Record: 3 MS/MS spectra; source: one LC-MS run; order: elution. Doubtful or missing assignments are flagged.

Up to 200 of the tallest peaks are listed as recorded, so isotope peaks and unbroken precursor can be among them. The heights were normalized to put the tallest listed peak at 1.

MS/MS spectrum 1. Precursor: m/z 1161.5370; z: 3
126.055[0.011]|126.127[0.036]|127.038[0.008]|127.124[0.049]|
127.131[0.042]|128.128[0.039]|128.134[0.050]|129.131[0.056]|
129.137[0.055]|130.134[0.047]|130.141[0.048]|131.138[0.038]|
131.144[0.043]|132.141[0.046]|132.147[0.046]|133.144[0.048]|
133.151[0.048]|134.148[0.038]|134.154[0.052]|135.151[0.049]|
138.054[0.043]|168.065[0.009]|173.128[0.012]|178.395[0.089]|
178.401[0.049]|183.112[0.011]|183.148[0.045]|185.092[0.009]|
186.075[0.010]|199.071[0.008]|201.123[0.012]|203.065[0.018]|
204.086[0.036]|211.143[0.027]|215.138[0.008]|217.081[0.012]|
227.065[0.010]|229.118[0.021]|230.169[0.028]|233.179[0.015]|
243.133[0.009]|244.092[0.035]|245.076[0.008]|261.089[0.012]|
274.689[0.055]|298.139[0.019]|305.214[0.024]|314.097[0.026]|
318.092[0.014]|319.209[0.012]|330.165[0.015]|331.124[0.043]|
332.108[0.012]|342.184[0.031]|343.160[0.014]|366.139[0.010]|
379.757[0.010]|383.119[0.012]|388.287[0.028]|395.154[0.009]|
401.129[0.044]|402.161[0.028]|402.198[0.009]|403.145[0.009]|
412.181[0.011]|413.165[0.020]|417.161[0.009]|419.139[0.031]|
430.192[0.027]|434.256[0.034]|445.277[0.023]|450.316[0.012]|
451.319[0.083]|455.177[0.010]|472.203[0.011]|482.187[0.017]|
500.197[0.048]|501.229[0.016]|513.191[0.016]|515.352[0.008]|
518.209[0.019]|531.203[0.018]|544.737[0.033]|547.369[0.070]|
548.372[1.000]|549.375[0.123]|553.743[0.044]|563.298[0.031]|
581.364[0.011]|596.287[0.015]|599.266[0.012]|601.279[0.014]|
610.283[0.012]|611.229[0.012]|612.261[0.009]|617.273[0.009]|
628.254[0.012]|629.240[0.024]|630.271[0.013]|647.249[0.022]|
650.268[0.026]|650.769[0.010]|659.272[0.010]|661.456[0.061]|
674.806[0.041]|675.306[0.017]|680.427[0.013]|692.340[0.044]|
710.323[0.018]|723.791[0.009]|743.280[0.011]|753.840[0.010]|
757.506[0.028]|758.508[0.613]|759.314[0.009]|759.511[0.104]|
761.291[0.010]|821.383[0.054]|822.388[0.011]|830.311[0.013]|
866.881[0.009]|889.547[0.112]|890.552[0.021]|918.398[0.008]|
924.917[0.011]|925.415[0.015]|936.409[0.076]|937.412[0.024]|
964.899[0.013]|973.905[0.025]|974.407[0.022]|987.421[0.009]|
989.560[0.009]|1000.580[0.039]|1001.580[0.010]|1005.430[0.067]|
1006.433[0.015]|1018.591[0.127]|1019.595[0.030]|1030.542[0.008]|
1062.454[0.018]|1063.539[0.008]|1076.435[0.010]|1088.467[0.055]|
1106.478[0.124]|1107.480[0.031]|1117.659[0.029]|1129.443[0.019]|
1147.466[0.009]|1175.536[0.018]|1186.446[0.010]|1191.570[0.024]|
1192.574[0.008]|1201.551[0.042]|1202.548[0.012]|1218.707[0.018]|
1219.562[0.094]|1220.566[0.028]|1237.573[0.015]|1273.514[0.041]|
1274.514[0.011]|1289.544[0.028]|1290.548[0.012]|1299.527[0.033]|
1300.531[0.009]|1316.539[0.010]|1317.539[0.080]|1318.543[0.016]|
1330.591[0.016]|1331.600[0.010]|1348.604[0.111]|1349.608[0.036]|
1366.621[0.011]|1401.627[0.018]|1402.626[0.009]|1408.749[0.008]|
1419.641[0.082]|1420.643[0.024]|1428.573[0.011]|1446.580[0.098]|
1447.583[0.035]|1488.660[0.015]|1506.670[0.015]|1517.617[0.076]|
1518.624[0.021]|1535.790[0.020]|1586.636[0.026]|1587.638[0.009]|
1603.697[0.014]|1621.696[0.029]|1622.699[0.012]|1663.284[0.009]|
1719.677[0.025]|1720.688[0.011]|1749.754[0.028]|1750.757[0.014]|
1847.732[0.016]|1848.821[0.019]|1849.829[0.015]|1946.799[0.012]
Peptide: [+304.2071]-EEEEDS[+79.9663]TIEASDQVSDDTVEMPLPK[+304.2071] picked at isotope +1
Certainty: 95%
Also possible: none in contention
Share of listed intensity explained: 76%
From protein: Nucleoprotein TPR (TPR, P12270)
Fragment annotation:
126.13	reporter
127.12	reporter
127.13	reporter
128.13	reporter
128.13	reporter
129.13	reporter
129.14	reporter
130.13	reporter
130.14	reporter
131.14	reporter
131.14	reporter
132.14	reporter
132.15	reporter
133.14	reporter
133.15	reporter
134.15	reporter
134.15	reporter
135.15	reporter
173.13	int TV-CO
183.11	int TV-H2O
183.15	int PL-CO
199.07	int DT-H2O
201.12	int TV
203.07	int SD
211.14	int PL
215.14	int TI
217.08	int DT
227.07	int ED-H2O
229.12	int VE
243.13	int IE
244.09	int DQ
245.08	int ED
261.09	int EM
274.69	y_2++
305.21	tag ion
314.10	int DDT-H2O
318.09	int SDD
330.17	int TVE
331.12	int SDQ
332.11	int DDT
342.18	int MPL
343.16	int DQV
379.76	y_4++
402.16	int ASDQ
403.15	int EASD
417.16	int VSDD
419.14	int SDDT
430.19	int SDQV
434.26	b_1
445.28	y_5++
451.32	y_1
548.37	y_2
549.38	y_2 iso1
563.30	b_2
661.46	y_3
692.34	b_3
758.51	y_4
759.51	y_4 iso1
821.38	b_4
822.39	b_4 iso1
889.55	y_5
890.55	y_5 iso1
918.40	b_5-H2O
936.41	b_5
937.41	b_5 iso1
1000.58	y_6-H2O
1001.58	y_6-H2O iso1
1005.43	b_6-H3PO4
1006.43	b_6-H3PO4 iso1
1018.59	y_6
1019.60	y_6 iso1
1106.48	b_7-H3PO4
1107.48	b_7-H3PO4 iso1
1117.66	y_7
1186.45	b_7-H2O
1218.71	y_8
1219.56	b_8-H3PO4
1220.57	b_8-H3PO4 iso1
1289.54	a_8
1290.55	a_8 iso1
1299.53	b_8-H2O
1300.53	b_8-H2O iso1
1317.54	b_8
1318.54	b_8 iso1
1348.60	b_9-H3PO4
1349.61	b_9-H3PO4 iso1
1419.64	b_10-H3PO4
1420.64	b_10-H3PO4 iso1
1428.57	b_9-H2O
1446.58	b_9
1447.58	b_9 iso1
1506.67	b_11-H3PO4
1517.62	b_10
1518.62	b_10 iso1
1535.79	y_11
1586.64	b_11-H2O
1587.64	b_11-H2O iso1
1621.70	b_12-H3PO4
1622.70	b_12-H3PO4 iso1
1719.68	b_12
1720.69	b_12 iso1
1749.75	b_13-H3PO4
1750.76	b_13-H3PO4 iso1
1847.73	b_13
1848.82	b_14-H3PO4
1849.83	b_14-H3PO4 iso1
1946.80	b_14

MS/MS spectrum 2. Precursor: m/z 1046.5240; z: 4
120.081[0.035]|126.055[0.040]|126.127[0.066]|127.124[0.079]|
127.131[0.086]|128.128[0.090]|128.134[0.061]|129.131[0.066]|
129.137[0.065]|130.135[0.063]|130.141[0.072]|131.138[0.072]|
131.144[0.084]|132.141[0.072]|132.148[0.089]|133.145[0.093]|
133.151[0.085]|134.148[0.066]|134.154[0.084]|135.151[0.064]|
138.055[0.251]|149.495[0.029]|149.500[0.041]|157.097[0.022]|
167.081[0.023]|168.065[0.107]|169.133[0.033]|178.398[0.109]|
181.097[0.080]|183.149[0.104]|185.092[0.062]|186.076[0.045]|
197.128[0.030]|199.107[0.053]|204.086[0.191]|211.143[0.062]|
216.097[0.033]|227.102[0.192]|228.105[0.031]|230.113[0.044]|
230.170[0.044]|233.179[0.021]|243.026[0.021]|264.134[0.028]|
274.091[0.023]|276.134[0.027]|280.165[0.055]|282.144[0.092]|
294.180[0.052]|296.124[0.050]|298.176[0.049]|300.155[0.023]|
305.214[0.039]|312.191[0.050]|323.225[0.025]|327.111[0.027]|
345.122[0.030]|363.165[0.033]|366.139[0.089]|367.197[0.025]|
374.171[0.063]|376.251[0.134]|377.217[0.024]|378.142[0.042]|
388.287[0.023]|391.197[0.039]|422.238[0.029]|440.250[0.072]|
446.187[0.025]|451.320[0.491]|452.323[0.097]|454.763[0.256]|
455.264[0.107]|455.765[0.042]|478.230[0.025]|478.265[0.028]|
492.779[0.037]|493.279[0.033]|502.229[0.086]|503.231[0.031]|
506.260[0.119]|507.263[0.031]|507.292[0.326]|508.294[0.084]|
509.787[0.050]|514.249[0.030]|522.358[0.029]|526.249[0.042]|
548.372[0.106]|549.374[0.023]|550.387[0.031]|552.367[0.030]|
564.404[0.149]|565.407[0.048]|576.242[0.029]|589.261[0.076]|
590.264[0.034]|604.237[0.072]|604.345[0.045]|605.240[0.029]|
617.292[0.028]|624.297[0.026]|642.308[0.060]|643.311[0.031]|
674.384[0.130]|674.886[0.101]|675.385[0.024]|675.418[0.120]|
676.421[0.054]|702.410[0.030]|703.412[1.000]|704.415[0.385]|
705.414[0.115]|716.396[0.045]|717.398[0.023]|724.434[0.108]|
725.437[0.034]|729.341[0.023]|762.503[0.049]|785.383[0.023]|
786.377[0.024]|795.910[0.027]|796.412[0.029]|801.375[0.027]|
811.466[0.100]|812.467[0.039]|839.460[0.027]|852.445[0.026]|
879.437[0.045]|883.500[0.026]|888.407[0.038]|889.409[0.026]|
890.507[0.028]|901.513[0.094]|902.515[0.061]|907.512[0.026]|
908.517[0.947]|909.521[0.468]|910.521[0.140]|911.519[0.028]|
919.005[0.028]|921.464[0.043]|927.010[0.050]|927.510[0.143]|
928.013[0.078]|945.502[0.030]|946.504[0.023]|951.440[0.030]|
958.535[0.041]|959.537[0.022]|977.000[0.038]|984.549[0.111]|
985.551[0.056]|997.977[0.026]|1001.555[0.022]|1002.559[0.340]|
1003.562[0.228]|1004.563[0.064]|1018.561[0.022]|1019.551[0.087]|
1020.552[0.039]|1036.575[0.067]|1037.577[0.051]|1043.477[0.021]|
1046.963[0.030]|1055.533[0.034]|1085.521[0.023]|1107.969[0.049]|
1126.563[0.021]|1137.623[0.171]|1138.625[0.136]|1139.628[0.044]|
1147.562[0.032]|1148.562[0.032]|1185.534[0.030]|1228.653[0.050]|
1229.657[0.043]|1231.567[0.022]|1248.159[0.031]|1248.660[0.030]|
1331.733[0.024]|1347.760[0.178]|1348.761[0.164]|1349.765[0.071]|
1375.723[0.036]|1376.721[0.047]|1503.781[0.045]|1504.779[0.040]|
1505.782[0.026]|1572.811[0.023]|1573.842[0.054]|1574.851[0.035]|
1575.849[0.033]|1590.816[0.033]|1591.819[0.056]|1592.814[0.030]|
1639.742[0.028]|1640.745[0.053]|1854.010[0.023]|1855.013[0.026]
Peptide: [+304.2071]-AMPVPTTPEFQSPVTTDQPIS[+79.9663]PEPITQPSC[+57.0215]IK[+304.2071] picked at isotope +1
Certainty: 80%
Also possible: something unlisted - 20%
Fragment annotation:
120.08	Imm-F
126.13	reporter
127.12	reporter
127.13	reporter
128.13	reporter
128.13	reporter
129.13	reporter
129.14	reporter
130.14	reporter
130.14	reporter
131.14	reporter
131.14	reporter
132.14	reporter
132.15	reporter
133.15	reporter
133.15	reporter
134.15	reporter
134.15	reporter
135.15	reporter
157.10	int SP-CO
167.08	int SP-H2O
169.13	int PV-CO
181.10	int PT-H2O
183.15	int PI-CO
185.09	int SP
197.13	int PV
199.11	int PT
211.14	int PI
216.10	int QS
227.10	int PE
228.11	int PE iso1
230.11	int TQ
276.13	int FQ
280.17	int VPT-H2O
282.14	int PTT-H2O
294.18	int PVP
298.18	int VPT
300.16	int PTT
305.21	tag ion
312.19	int PIT
327.11	int PSC[+57.0215]-H2O
345.12	int PSC[+57.0215]
363.17	int FQS
374.17	int PEF
376.25	b_1
378.14	int PIS[+79.9663]
440.25	int PITQ
446.19	int TTDQ
451.32	y_1
452.32	y_1 iso1
454.76	y_5++
455.26	y_5++ iso1
455.77	y_5++ iso2
502.23	int PEFQ
503.23	int PEFQ iso1
507.29	b_2
508.29	b_2 iso1
509.79	y_6-H2O++
514.25	int PVTTD
526.25	int PTTPE
564.40	y_2
565.41	y_2 iso1
589.26	int PEFQS
590.26	int PEFQS iso1
604.24	int PIS[+79.9663]PE
604.35	b_3
605.24	int PIS[+79.9663]PE iso1
642.31	int PVTTDQ
643.31	int PVTTDQ iso1
674.38	y_9++
674.89	y_9++ iso1
675.39	y_9++ iso2
675.42	a_4
676.42	a_4 iso1
703.41	b_4
704.42	b_4 iso1
705.41	b_4 iso2
724.43	y_3
725.44	y_3 iso1
811.47	y_4
812.47	y_4 iso1
883.50	b_6-H2O
890.51	y_5-H2O
901.51	b_6
902.52	b_6 iso1
908.52	y_5
909.52	y_5 iso1
910.52	y_5 iso2
911.52	y_5 iso3
927.01	y_14-H3PO4++
927.51	y_14-H3PO4++ iso1
928.01	y_14-H3PO4++ iso2
984.55	b_7-H2O
985.55	b_7-H2O iso1
1002.56	b_7
1003.56	b_7 iso1
1004.56	b_7 iso2
1018.56	y_6-H2O
1019.55	y_6-NH3
1020.55	y_6-NH3 iso1
1036.58	y_6
1037.58	y_6 iso1
1137.62	y_7
1138.63	y_7 iso1
1139.63	y_7 iso2
1228.65	b_9
1229.66	b_9 iso1
1347.76	y_9
1348.76	y_9 iso1
1349.77	y_9 iso2
1375.72	b_10
1376.72	b_10 iso1
1503.78	b_11
1504.78	b_11 iso1
1505.78	b_11 iso2
1572.81	b_12-H2O
1573.84	y_11
1574.85	y_11 iso1
1575.85	y_11 iso2
1590.82	b_12
1591.82	b_12 iso1
1592.81	b_12 iso2

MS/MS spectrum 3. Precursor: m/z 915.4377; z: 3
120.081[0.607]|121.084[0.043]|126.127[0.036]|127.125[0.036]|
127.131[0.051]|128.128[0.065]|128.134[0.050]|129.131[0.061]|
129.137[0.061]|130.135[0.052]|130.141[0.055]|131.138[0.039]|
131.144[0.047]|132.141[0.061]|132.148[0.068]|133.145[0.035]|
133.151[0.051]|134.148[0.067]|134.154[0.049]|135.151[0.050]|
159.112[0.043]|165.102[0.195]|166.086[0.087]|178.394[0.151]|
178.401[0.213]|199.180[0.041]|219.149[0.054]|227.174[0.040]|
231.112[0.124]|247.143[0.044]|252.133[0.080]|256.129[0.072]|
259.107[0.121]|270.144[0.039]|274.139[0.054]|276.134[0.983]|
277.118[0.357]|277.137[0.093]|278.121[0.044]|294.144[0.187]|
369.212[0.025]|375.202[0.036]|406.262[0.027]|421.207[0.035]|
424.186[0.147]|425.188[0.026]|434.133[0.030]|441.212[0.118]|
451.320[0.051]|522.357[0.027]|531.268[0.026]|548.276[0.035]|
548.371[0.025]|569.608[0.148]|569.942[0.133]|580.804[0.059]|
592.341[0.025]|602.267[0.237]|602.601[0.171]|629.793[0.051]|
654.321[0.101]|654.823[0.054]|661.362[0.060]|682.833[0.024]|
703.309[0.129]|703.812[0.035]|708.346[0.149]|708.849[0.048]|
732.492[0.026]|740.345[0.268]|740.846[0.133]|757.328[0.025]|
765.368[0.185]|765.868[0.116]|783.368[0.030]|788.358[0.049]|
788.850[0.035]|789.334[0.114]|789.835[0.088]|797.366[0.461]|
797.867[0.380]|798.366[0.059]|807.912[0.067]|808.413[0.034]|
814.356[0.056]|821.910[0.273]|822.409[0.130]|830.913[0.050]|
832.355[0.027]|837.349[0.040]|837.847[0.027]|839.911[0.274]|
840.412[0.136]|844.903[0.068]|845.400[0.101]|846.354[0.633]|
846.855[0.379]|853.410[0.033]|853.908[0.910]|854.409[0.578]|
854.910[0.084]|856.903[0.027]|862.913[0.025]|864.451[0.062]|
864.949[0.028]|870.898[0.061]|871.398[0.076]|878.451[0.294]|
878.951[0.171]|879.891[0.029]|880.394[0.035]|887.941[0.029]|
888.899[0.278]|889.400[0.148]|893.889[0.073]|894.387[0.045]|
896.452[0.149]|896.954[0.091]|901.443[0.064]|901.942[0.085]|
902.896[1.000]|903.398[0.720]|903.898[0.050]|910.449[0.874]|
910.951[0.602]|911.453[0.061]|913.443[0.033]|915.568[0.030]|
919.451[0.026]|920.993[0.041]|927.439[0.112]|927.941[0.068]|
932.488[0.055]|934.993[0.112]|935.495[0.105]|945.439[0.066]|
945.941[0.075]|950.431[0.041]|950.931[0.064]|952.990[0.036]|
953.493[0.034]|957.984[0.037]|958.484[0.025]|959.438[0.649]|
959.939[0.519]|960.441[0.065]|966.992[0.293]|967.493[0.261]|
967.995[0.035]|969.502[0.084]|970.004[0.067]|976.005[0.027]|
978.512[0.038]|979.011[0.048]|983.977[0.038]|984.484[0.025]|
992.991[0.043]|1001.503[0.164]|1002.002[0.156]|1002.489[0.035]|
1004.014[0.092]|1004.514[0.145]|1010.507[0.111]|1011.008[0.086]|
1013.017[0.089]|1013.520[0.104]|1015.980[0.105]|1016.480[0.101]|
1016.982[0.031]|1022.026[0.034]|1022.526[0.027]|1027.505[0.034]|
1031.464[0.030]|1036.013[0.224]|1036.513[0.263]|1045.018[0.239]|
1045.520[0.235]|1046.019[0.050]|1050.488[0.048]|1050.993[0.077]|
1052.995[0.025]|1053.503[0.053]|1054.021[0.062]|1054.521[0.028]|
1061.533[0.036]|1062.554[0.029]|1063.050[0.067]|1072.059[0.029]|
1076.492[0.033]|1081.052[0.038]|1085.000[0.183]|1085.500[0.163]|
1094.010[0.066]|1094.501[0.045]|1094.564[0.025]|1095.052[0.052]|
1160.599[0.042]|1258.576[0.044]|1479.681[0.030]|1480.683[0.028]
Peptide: [+304.2071]-TWS[+79.9663]RDEVM[+15.9949]GDNLLLSSVFQF
Certainty: 65%
Also possible: [+304.2071]-T[+79.9663]WSRDEVM[+15.9949]GDNLLLSSVFQF - 30%
Positional isomers that this scan does not fully resolve.
Fragment annotation (top candidate):
120.08	Imm-F
121.08	Imm-F iso1
126.13	reporter
127.13	reporter
127.13	reporter
128.13	reporter
128.13	reporter
129.13	reporter
129.14	reporter
130.14	reporter
130.14	reporter
131.14	reporter
131.14	reporter
132.14	reporter
132.15	reporter
133.15	reporter
133.15	reporter
134.15	reporter
134.15	reporter
135.15	reporter
166.09	y_1
199.18	int LL-CO
219.15	int VF-CO
227.17	int LL
247.14	int VF
256.13	int SSV-H2O
274.14	int SSV
276.13	y_2-H2O
277.12	y_2-NH3
277.14	y_2-H2O iso1
278.12	y_2-NH3 iso1
294.14	y_2
375.20	int VFQ
406.26	b_1
421.21	int SSVF
424.19	y_3-NH3
425.19	y_3-NH3 iso1
434.13	int M[+15.9949]GDN
441.21	y_3
531.27	b_6-H3PO4++
580.80	b_7-H3PO4++
592.34	b_2
629.79	b_7++
654.32	b_8-H3PO4++
654.82	b_8-H3PO4++ iso1
661.36	b_3-H3PO4
682.83	b_9-H3PO4++
703.31	b_8++
703.81	b_8++ iso1
740.35	b_10-H3PO4++
740.85	b_10-H3PO4++ iso1
789.33	b_10++
789.84	b_10++ iso1
797.37	b_11-H3PO4++
797.87	b_11-H3PO4++ iso1
798.37	b_11-H3PO4++ iso2
837.35	b_11-H2O++
837.85	b_11-H2O++ iso1
846.35	b_11++
846.86	b_11++ iso1
853.91	b_12-H3PO4++
854.41	b_12-H3PO4++ iso1
854.91	b_12-H3PO4++ iso2
893.89	b_12-H2O++
894.39	b_12-H2O++ iso1
902.90	b_12++
903.40	b_12++ iso1
903.90	b_12++ iso2
910.45	b_13-H3PO4++
910.95	b_13-H3PO4++ iso1
911.45	b_13-H3PO4++ iso2
932.49	b_5-H3PO4
950.43	b_13-H2O++
950.93	b_13-NH3++
959.44	b_13++
959.94	b_13++ iso1
960.44	b_13++ iso2
966.99	b_14-H3PO4++
967.49	b_14-H3PO4++ iso1
968.00	b_14-H3PO4++ iso2
1010.51	b_15-H3PO4++
1011.01	b_15-H3PO4++ iso1
1015.98	b_14++
1016.48	b_14++ iso1
1016.98	b_14++ iso2
1050.49	b_15-H2O++
1050.99	b_15-NH3++
1054.02	b_16-H3PO4++
1054.52	b_16-H3PO4++ iso1
1061.53	b_6-H3PO4
1094.01	b_16-H2O++
1160.60	b_7-H3PO4
1258.58	b_7
1479.68	b_10-H3PO4
1480.68	b_10-H3PO4 iso1

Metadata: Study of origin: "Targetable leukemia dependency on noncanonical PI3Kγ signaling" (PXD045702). Source organism: Homo sapiens. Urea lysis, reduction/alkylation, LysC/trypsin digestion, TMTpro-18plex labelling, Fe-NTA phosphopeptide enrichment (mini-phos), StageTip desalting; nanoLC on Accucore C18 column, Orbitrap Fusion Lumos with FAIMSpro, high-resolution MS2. Digestion protease: trypsin. The instrument in this experiment was Orbitrap Fusion Lumos; ions were fragmented by HCD.